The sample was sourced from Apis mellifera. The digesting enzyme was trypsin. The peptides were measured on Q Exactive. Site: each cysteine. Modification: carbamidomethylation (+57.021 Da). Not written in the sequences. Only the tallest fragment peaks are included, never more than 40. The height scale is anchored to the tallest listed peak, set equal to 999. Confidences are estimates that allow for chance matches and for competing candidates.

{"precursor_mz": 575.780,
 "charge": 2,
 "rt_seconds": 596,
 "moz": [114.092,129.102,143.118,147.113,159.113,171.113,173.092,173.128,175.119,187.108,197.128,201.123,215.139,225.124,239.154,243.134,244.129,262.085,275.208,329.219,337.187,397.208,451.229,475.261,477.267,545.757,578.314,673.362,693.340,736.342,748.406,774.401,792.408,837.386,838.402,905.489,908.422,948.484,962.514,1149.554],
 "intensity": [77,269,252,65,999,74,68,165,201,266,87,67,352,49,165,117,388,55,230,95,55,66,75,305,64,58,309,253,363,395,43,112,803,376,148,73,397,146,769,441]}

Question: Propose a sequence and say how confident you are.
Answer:
1. ELATCTGATAR, 0.99

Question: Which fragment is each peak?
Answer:
- y9, 908.422
- y7, 736.342
- y8, 837.386
- a2, 215.139
- y5, 475.261
- y1, 175.119
- b2, 243.134
- b4-H2O, 397.208
- b2-H2O, 225.124
Likely interfering peptide: SVGIVDTSDKK, charge 2, m/z 574.81; its peaks: y1 147.113, b2 187.108, b3 244.129, y2 275.208, y4 477.267, y5 578.314, y6 693.340, y7 792.408, y8 905.489, y9 962.514